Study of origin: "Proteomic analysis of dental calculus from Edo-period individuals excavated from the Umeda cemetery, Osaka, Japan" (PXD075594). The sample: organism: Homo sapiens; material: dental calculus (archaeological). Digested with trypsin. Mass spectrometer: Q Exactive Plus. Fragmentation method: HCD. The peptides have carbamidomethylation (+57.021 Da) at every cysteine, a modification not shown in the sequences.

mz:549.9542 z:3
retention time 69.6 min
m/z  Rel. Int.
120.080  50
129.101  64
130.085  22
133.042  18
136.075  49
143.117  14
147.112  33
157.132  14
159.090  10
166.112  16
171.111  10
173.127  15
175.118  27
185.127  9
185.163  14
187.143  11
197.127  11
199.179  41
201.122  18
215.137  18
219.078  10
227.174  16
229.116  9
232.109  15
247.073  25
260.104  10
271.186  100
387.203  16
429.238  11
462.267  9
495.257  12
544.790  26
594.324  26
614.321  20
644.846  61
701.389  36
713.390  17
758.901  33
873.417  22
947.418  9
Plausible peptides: {"MDITVVGRNAEISSR": "firm, 99%"}
Calculated mass: 1646.8410 Da | Precursor mass error: -0.1 ppm | Backbone bonds with an ion: 8 of 14 | Order taken from the database: G7-E11, I12-S14
What each peak is: 175.12 y1, 219.08 a2, 247.07 b2, 462.27 y4, 495.26 y9^2+, 544.79 y10^2+, 594.32 y11^2+, 644.85 y12^2+, 701.39 y13^2+, 758.90 y14^2+